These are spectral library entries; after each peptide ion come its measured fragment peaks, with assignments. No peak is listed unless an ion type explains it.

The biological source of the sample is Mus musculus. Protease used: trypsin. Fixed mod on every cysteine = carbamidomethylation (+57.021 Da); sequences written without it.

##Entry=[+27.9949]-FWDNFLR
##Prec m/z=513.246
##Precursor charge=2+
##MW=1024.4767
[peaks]
Masse 120.081 Int. 154 <immonium F>
Masse 148.076 Int. 36 <a1>
Masse 158.092 Int. 34 <y1-NH3>
Masse 159.092 Int. 999 <immonium W>
Masse 175.119 Int. 238 <y1>
Masse 230.077 Int. 46 <int DN>
Masse 271.177 Int. 39 <y2-NH3>
Masse 288.203 Int. 96 <y2>
Masse 334.155 Int. 73 <a2>
Masse 344.139 Int. 166 <b2-H2O>
Masse 362.150 Int. 78 <b2>
Masse 377.146 Int. 37 <int DNF>
Masse 417.200 Int. 108 <y6-NH3++>
Masse 418.245 Int. 20 <y3-NH3>
Masse 435.271 Int. 111 <y3>
Masse 477.177 Int. 23 <b3>
Masse 504.240 Int. 39 <precursor-H2O++>
Masse 532.289 Int. 53 <y4-NH3>
Masse 549.314 Int. 355 <y4>
Masse 573.210 Int. 19 <b4-H2O>
Masse 646.331 Int. 32 <y5-H2O>
Masse 647.316 Int. 121 <y5-NH3>
Masse 664.341 Int. 713 <y5>
Masse 833.392 Int. 65 <y6-NH3>
Masse 850.421 Int. 39 <y6>
Probability correct: 85%